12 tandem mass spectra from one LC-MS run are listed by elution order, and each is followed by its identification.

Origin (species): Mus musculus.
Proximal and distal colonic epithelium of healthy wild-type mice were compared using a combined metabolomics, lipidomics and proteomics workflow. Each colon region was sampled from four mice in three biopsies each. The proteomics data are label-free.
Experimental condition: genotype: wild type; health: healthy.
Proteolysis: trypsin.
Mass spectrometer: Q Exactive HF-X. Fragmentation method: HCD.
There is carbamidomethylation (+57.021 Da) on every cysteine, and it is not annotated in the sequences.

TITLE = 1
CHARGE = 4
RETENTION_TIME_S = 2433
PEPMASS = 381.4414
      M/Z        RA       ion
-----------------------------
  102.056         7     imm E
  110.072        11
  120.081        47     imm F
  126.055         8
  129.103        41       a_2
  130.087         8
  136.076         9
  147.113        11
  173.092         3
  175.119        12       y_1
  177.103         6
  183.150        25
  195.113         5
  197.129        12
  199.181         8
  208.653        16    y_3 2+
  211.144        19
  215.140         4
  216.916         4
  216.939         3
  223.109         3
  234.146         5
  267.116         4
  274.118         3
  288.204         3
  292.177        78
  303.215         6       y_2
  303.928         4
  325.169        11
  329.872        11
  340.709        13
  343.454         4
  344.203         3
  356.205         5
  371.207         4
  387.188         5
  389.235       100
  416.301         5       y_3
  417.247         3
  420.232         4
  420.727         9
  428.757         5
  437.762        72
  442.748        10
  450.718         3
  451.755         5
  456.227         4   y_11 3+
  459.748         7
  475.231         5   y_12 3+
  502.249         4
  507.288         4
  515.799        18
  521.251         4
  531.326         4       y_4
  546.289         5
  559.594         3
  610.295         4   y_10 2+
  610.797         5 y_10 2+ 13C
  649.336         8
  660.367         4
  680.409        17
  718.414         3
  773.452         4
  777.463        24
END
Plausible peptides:
* VGFCRGEADDLKR (prob. 99%)
Modifications: only the fixed ones
Precursor error: +0.4 ppm
Explained intensity: 20%
Cleavages seen: 7 of 12
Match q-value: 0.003

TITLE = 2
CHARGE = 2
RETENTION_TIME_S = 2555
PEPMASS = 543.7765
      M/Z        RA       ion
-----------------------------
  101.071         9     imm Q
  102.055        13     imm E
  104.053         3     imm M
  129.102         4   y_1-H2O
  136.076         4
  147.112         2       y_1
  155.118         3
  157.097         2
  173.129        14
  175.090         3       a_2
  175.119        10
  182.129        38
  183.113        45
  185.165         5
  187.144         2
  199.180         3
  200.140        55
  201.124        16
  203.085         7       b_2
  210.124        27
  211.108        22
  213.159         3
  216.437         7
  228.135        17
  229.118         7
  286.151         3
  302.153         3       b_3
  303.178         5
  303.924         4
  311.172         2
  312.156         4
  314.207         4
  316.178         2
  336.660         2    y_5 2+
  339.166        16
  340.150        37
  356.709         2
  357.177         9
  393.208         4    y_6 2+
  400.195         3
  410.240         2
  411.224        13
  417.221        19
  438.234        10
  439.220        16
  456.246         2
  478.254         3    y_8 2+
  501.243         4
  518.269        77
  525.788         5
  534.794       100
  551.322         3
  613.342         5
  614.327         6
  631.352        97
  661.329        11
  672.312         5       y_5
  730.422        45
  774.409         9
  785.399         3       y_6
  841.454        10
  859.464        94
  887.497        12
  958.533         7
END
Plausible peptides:
* MAVLHEQMK (prob. 90%)
Modifications: none
Precursor error: +2.1 ppm
Explained intensity: 6%
Cleavages seen: 5 of 8
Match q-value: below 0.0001
Source protein: Nuclear autoantigenic sperm protein (Nasp, Q99MD9)
Probably mixed in: QVEVLTNQR (2+, m/z 543.80): y_1 = 175.119; b_2 = 228.135; y_2 = 303.178; b_3 = 357.177; y_3 = 417.221; b_4 = 456.246; y_4 = 518.269; y_5 = 631.352; y_6 = 730.422; y_7 = 859.464; y_8 = 958.533

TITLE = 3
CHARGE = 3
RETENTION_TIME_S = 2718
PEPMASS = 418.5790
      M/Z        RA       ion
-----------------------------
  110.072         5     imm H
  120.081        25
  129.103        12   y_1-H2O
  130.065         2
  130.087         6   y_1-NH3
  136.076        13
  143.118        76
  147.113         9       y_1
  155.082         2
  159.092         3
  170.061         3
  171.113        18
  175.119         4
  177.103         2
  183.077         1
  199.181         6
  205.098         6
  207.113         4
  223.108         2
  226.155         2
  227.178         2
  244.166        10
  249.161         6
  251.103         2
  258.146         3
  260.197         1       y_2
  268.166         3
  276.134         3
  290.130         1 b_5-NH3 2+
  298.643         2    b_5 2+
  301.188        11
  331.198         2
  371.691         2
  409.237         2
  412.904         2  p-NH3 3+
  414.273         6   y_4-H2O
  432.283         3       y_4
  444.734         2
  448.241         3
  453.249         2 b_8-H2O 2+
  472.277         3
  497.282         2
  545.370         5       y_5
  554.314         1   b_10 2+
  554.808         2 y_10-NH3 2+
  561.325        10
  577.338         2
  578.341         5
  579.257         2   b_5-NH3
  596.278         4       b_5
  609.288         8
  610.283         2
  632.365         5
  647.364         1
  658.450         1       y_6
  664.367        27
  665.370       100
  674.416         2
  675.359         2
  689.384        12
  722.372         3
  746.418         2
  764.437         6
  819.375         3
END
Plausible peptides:
* KQSDHILTALK (prob. 90%)
Modifications: none
Precursor error: +1.0 ppm
Explained intensity: 13%
Cleavages seen: 5 of 10
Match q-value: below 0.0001
Source protein: Ras GTPase-activating-like protein IQGAP2 (Iqgap2, Q3UQ44)
Probably mixed in: AVSYLGPK (2+, m/z 417.74): b_2 = 171.113; y_2 = 244.166; b_3 = 258.146; y_3 = 301.188; y_5 = 577.338; y_6 = 664.367

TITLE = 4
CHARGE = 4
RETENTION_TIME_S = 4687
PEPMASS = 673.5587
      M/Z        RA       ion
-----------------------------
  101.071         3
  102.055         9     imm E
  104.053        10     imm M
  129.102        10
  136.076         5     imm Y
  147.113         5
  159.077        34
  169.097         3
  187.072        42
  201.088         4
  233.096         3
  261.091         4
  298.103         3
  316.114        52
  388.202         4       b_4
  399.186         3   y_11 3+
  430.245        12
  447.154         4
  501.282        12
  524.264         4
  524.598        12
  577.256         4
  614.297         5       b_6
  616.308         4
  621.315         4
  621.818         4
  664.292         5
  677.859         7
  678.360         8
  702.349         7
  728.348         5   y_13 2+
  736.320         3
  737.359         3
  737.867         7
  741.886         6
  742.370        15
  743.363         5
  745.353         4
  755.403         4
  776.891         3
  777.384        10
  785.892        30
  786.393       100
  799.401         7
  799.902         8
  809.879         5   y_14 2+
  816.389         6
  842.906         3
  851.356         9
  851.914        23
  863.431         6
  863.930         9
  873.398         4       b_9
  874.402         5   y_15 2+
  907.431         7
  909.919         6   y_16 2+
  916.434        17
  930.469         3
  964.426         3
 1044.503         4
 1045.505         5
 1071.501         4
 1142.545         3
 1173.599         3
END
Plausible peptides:
* KMGAPEAGMAEYLFDKHTLGHGDES (prob. 90%)
Modifications: none
Precursor error: -1.8 ppm
Explained intensity: 10%
Cleavages seen: 7 of 24
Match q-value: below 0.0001
Source protein: Ferritin heavy chain (Fth1, P09528)
Probably mixed in: DAEMPATEKDLAEDAPWK (3+, m/z 672.98): y_1 = 147.113; b_2 = 187.072; b_3 = 316.114; y_3 = 430.245; b_4 = 447.154; y_4 = 501.282; y_5 = 616.308; y_6 = 745.353; y_7 = 816.389; y_9 = 1044.503

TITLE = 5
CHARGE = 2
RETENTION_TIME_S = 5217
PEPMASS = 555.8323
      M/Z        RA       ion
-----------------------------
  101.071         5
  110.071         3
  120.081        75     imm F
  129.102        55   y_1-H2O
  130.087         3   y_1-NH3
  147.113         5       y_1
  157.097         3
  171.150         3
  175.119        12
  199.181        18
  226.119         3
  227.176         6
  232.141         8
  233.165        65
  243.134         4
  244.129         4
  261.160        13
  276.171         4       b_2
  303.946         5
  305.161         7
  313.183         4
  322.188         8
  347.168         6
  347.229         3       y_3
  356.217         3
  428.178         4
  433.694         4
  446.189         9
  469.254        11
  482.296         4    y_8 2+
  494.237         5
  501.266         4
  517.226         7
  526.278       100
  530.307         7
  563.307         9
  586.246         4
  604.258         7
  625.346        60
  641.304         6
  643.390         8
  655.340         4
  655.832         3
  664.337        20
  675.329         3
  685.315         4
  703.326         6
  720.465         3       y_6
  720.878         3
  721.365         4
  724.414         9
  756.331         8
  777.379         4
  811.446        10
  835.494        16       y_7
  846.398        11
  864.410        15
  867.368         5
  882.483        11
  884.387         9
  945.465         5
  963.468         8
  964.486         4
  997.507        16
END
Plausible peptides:
* FKDFLLSLK (prob. 90%)
Modifications: none
Precursor error: +1.4 ppm
Explained intensity: 22%
Cleavages seen: 5 of 8
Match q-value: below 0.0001
Source protein: Kinectin (Ktn1, Q61595)

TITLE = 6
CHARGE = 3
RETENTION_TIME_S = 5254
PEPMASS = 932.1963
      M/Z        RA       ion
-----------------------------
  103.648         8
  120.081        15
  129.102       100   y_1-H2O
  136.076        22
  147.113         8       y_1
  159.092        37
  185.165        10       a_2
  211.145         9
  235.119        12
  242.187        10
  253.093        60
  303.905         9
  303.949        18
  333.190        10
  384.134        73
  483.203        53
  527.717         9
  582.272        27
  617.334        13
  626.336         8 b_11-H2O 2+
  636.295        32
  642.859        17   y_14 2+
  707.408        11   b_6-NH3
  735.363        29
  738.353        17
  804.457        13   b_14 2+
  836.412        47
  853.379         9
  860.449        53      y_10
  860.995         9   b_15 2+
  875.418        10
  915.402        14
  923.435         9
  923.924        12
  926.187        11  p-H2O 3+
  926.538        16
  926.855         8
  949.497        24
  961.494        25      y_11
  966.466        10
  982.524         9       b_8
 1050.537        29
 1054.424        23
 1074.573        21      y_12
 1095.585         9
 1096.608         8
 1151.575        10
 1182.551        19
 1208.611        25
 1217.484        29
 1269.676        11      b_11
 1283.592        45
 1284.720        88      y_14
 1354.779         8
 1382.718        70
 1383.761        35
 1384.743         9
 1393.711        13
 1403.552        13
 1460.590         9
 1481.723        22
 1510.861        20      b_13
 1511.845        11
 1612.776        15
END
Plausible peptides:
* VIQLNREELSSLKPILTPSTGAGVGSK (prob. 90%)
Modifications: none
Precursor error: +2.5 ppm
Explained intensity: 29%
Cleavages seen: 8 of 26
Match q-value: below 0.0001
Source protein: Collagen alpha-3(VI) chain (Col6a3, E9PWQ3)
Probably mixed in: DHMVVTSELDFGNSWK (2+, m/z 932.93): b_2 = 253.093; y_2 = 333.190; b_3 = 384.134; b_4 = 483.203; b_5 = 582.272; y_6 = 738.353; y_7 = 853.379; y_8 = 966.466; y_11 = 1283.592; y_13 = 1481.723

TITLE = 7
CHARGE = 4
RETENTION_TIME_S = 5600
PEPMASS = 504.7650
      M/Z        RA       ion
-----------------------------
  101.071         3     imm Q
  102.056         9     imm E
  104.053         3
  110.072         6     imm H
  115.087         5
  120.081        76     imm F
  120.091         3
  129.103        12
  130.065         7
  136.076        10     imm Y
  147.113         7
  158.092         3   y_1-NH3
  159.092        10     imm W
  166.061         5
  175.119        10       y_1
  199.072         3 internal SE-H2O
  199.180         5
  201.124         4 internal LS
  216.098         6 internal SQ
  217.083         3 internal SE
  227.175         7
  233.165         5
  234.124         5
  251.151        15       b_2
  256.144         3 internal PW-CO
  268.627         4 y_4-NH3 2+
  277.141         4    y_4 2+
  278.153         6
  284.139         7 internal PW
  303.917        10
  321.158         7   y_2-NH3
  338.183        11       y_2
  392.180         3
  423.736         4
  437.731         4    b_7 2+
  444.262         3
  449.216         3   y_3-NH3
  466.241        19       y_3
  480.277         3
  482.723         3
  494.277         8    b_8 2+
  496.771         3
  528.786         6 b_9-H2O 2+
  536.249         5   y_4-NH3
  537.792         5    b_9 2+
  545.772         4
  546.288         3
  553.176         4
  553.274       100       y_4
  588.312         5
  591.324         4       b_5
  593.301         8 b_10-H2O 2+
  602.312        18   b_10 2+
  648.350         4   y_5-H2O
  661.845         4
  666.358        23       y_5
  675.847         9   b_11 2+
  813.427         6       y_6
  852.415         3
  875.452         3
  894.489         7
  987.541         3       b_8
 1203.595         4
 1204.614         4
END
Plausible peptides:
* IHKPDPWLSEFLSQYR (prob. 99%)
Modifications: none
Precursor error: +2.2 ppm
Explained intensity: 75%
Cleavages seen: 11 of 15
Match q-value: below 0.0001
Source protein: Peroxisomal bifunctional enzyme (Ehhadh, Q9DBM2)

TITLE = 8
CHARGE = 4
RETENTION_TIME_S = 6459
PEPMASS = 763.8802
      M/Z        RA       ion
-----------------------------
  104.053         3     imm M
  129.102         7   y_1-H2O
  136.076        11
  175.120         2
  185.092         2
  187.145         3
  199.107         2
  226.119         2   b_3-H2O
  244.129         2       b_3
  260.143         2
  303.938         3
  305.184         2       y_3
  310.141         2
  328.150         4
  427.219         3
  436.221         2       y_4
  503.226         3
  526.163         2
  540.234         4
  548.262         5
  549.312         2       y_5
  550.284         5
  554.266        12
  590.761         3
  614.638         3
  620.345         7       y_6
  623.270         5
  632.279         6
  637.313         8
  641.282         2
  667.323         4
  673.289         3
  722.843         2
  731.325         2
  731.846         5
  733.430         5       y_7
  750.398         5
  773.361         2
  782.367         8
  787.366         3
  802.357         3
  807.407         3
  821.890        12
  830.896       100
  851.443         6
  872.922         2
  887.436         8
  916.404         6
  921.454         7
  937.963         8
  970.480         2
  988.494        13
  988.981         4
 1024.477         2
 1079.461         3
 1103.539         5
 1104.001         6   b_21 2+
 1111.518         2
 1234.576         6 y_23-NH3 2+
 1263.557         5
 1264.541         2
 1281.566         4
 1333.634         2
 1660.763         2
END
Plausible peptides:
* GSVLPNSDKKADCTITMADSDLLALMTGK (prob. 90%)
Modifications: only the fixed ones
Precursor error: -0.3 ppm
Explained intensity: 12%
Cleavages seen: 7 of 28
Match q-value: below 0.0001
Source protein: Sterol carrier protein 2 (Scp2, P32020)
Probably mixed in: MKENPMANYTTIPTEVMDHTISPFMR (4+, m/z 764.36): y_1 = 175.120; b_2 = 260.143; b_4 = 503.226; y_4 = 550.284; y_5 = 637.313; b_6 = 731.325; y_6 = 750.398; b_7 = 802.357; y_7 = 851.443; b_8 = 916.404; b_9 = 1079.461; y_9 = 1103.539; b_11 = 1281.566; y_11 = 1333.634

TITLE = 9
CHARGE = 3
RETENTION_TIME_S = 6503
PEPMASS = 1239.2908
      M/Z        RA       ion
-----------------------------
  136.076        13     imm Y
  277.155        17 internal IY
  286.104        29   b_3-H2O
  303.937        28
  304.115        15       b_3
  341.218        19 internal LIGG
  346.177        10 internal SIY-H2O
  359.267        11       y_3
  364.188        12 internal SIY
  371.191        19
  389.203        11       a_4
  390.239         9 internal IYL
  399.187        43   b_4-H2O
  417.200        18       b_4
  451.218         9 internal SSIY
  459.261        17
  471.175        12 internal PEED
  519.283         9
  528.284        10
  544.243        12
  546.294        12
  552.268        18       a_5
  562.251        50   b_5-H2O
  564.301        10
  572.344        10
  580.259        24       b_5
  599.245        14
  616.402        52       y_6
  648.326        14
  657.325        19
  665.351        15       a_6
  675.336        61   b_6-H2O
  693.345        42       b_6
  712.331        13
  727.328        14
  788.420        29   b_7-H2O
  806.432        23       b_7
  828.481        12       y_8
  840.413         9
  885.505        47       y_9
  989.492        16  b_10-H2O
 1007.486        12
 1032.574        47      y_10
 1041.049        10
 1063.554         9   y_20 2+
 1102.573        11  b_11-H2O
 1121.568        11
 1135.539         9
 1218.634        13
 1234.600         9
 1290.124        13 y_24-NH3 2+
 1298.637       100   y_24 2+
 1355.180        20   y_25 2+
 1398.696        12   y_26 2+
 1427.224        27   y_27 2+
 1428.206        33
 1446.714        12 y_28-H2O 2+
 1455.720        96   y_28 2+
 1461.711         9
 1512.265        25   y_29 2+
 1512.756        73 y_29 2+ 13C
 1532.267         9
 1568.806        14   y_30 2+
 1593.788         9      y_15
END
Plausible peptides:
* ESSIYLIGGSIPEEDAGKLYNTCSVFGPDGSLLVK (prob. 90%)
Modifications: only the fixed ones
Precursor error: +4.5 ppm
Explained intensity: 77%
Cleavages seen: 16 of 34
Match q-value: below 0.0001
Source protein: Omega-amidase NIT2 (Nit2, Q9JHW2)

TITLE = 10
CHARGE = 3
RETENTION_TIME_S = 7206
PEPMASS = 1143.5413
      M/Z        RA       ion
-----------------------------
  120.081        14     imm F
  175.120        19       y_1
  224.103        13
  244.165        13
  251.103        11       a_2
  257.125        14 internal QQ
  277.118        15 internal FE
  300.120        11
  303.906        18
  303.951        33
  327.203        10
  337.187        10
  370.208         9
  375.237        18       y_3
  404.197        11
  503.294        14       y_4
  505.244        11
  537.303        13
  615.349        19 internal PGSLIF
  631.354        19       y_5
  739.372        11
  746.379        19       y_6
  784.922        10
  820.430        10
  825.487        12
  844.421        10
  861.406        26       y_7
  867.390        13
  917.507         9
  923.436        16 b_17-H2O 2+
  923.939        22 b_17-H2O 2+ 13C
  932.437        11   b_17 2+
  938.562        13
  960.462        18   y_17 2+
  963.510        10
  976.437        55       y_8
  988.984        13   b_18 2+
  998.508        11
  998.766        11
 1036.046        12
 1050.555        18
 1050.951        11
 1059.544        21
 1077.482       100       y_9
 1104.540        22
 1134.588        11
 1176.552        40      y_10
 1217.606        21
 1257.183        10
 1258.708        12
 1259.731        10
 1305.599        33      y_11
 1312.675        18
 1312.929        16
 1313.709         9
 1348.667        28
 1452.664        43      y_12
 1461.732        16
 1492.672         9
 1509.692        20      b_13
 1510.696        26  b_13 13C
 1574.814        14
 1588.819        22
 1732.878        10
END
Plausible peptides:
* DYTGLFFCHPLSAPGSLIFEVTDDDQQSLR (prob. 90%)
Modifications: only the fixed ones
Precursor error: -0.3 ppm
Explained intensity: 51%
Cleavages seen: 13 of 29
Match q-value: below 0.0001
Source protein: Cadherin-17 (Cdh17, Q9R100)

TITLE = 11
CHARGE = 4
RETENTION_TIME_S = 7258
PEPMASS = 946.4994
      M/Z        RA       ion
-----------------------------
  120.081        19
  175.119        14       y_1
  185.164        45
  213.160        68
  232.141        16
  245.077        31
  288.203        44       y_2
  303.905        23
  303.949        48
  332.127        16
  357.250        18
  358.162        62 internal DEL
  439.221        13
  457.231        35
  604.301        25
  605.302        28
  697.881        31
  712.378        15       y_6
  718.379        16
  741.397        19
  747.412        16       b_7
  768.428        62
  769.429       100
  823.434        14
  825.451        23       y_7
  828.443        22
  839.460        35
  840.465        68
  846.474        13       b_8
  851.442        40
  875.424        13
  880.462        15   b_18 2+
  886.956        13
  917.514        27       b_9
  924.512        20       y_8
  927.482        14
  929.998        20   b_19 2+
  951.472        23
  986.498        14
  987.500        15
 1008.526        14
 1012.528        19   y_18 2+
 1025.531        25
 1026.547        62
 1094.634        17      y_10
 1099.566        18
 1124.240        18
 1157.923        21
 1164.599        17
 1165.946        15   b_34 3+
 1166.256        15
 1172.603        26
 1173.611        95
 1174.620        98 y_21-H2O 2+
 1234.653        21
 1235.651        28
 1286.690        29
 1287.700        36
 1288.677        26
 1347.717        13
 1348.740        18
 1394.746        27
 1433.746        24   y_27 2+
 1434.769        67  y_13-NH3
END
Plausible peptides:
* RSGVAYIVAPSGSTADKVVIEACDELGIVLAHTDLR (prob. 90%)
Modifications: only the fixed ones
Precursor error: +0.3 ppm
Explained intensity: 27%
Cleavages seen: 11 of 35
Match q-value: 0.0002
Source protein: Bifunctional purine biosynthesis protein ATIC (Atic, Q9CWJ9)

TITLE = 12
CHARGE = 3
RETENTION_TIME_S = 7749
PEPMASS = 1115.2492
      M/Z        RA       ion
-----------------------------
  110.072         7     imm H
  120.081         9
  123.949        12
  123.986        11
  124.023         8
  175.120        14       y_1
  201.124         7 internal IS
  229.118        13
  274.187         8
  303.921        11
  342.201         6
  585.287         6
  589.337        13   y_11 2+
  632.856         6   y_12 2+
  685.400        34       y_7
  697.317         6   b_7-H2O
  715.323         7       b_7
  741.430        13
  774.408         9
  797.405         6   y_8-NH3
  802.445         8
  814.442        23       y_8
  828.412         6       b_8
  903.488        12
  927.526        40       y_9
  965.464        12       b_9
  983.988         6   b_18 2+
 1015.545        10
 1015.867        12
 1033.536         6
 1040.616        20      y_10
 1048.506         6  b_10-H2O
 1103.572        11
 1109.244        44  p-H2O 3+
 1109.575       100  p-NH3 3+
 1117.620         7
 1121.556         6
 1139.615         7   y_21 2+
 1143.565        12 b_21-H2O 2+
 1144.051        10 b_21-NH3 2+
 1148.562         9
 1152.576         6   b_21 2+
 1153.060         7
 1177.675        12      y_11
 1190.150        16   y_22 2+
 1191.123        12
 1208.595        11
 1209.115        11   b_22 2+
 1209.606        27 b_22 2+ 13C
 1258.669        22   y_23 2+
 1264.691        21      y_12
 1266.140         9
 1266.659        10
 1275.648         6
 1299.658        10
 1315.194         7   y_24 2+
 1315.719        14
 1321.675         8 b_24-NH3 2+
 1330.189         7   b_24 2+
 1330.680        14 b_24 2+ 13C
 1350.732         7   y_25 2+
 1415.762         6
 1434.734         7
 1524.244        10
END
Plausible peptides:
* EGISQEALHTQMLTAVQEISHLIEPLASAAR (prob. 90%)
Modifications: none
Precursor error: +0.5 ppm
Explained intensity: 65%
Cleavages seen: 13 of 30
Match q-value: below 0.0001
Source protein: Talin-1 (Tln1, P26039)